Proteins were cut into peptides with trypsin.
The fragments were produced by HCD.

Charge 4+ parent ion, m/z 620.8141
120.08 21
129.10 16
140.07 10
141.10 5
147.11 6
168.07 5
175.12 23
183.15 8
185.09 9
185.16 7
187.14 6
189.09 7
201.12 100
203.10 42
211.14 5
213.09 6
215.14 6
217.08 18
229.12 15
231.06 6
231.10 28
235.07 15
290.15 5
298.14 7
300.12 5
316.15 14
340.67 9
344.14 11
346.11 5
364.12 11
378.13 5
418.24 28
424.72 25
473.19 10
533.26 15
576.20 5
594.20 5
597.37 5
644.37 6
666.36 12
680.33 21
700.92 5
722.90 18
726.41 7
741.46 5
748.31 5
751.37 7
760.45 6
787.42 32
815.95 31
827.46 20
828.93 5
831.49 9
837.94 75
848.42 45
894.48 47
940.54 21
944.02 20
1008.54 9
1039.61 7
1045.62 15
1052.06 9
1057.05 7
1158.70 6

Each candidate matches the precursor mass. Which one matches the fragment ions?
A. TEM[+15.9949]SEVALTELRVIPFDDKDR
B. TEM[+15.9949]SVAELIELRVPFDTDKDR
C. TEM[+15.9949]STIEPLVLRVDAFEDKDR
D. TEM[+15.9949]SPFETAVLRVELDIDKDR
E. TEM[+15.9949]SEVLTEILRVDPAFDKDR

TEM[+15.9949]SEVLTEILRVDPAFDKDR, listed as E.

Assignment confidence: 99%
Assignments:
* 120.08 = imm. F
* 175.12 = y1
* 187.14 = internal LT-CO
* 189.09 = internal SE-CO
* 201.12 = internal EV-CO
* 203.10 = a2
* 213.09 = b2-H2O
* 215.14 = internal LT
* 217.08 = internal SE
* 229.12 = internal EV
* 231.10 = b2
* 235.07 = internal M[+15.9949]S
* 290.15 = y2
* 298.14 = internal SEV-H2O
* 316.15 = internal SEV
* 340.67 = y5++
* 346.11 = internal EM[+15.9949]S-H2O
* 364.12 = internal EM[+15.9949]S
* 378.13 = b3
* 418.24 = y3
* 424.72 = y7++
* 533.26 = y4
* 576.20 = b5-H2O
* 594.20 = b5
* 666.36 = y11++
* 680.33 = y5
* 722.90 = y12++
* 751.37 = y6
* 787.42 = y13++
* 828.93 = y14-H2O++
* 837.94 = y14++
* 848.42 = y7
* 894.48 = y15++
* 944.02 = y16++
* 1008.54 = y17++
* 1052.06 = y18++